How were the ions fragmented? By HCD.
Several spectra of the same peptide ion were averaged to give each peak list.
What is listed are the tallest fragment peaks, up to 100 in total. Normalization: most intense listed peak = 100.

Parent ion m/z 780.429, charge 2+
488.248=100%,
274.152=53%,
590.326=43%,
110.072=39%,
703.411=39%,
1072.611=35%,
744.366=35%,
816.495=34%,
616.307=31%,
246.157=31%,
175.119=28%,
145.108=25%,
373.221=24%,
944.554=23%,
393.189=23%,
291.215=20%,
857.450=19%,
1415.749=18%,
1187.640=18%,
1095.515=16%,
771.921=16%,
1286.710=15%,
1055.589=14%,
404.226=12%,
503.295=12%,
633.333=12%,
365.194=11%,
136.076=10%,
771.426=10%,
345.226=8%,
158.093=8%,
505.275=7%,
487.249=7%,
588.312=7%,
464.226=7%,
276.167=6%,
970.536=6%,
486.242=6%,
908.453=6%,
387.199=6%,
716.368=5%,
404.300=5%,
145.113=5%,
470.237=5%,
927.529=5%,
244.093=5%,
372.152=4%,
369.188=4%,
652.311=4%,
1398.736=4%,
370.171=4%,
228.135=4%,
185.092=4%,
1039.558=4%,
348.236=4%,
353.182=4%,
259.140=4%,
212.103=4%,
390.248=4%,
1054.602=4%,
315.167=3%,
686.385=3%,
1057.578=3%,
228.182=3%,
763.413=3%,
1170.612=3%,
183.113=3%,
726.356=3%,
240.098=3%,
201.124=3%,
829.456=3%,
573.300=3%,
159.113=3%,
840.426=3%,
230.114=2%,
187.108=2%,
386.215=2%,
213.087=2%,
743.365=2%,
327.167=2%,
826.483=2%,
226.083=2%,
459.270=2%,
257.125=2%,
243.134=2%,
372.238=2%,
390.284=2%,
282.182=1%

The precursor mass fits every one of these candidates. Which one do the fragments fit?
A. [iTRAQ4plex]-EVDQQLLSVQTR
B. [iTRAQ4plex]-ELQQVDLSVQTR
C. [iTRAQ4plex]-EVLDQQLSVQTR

Best fit: A

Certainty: 99%
Annotated peaks: cleaved tag 145.108; y1-NH3 158.093; internal-SV-CO 159.113; y1 175.119; internal-LS-H2O 183.113; internal-SV 187.108; internal-LS 201.124; internal-QT-H2O 212.103; internal-VQ 228.135; internal-QT 230.114; internal-DQ 244.093; a1 246.157; internal-QQ 257.125; y2-NH3 259.140; b1 274.152; y2 276.167; internal-SVQ 315.167; a2 345.226; internal-DQQ 372.152; b2 373.221; y3-H2O 386.215; y3-NH3 387.199; y3 404.226; b3-H2O 470.237; b3 488.248; y4 503.295; y5-NH3 573.300; a4 588.312; y5 590.326; b4 616.307; y6-NH3 686.385; y6 703.411; a5 716.368; b5-H2O 726.356; b5 744.366; precursor-H2O++ 771.426; precursor-NH3++ 771.921; y7 816.495; a6 829.456; b6-NH3 840.426; b6 857.450; y8-NH3 927.529; y8 944.554; b7 970.536; b8-H2O 1039.558; y9-H2O 1054.602; y9-NH3 1055.589; y9 1072.611; y10-NH3 1170.612; y10 1187.640; y11 1286.710